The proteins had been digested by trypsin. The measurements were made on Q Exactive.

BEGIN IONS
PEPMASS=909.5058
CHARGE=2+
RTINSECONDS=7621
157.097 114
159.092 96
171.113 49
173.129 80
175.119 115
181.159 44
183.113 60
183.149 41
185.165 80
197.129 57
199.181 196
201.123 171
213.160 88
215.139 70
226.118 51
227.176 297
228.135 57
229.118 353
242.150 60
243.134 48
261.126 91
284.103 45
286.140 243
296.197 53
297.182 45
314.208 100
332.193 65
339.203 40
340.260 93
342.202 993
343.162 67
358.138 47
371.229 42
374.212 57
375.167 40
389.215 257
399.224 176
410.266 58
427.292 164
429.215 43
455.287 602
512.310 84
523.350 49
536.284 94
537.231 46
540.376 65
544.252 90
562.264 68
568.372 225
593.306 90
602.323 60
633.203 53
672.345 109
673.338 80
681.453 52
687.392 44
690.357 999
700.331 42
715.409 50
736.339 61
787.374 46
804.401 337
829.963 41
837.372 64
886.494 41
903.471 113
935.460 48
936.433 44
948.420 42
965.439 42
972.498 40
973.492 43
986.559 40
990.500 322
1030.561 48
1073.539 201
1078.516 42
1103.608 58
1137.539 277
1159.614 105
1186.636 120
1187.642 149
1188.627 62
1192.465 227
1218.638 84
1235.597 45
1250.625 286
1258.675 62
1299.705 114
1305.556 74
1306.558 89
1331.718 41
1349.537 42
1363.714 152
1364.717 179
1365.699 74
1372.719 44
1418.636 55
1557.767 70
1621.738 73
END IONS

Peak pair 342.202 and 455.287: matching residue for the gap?
Taking the difference yields 113.085, in agreement with leucine or isoleucine (L/I), residue mass 113.084.

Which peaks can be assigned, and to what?
y3+ at 332.193, y4+ at 389.215, y5+ at 536.284, y6+ at 593.306, y7+ at 690.357, y8+ at 804.401, y9+ at 903.471, y10+ at 990.500, y11+ at 1137.539, y12+ at 1250.625, y13+ at 1363.714, b2+ at 229.118, b3+ at 342.202, b4+ at 455.287, b5+ at 568.372, b6+ at 681.453, y8-NH3+ at 787.374, y10-H2O+ at 972.498, y11-CH4SO+ at 1073.539, y13-CH4SO+ at 1299.705, a2+ at 201.123, a3+ at 314.208, a4+ at 427.292, a5+ at 540.376, internal II-CO at 199.181, internal II at 227.176, internal LM[Oxidation] at 261.126, internal IIL at 340.260, internal LLM[Oxidation] at 374.212, internal PGFGGQ at 544.252, y10-H2O+ iso1 at 973.492, y13+ iso1 at 1364.717

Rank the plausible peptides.
IDIILLM[Oxidation]SVNPGFGGQK
ID confidence: 99%

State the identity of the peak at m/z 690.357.
m/z: 690.357 | Ion: y7+ | Description: the last 7 residues (PGFGGQK), charge 1+

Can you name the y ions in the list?
y3, y4, y5, y6, y7, y8, y9, y10, y11, y12 and y13.

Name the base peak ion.
Peak at m/z 690.357, assigned y7+: the last 7 residues (PGFGGQK), charge 1+.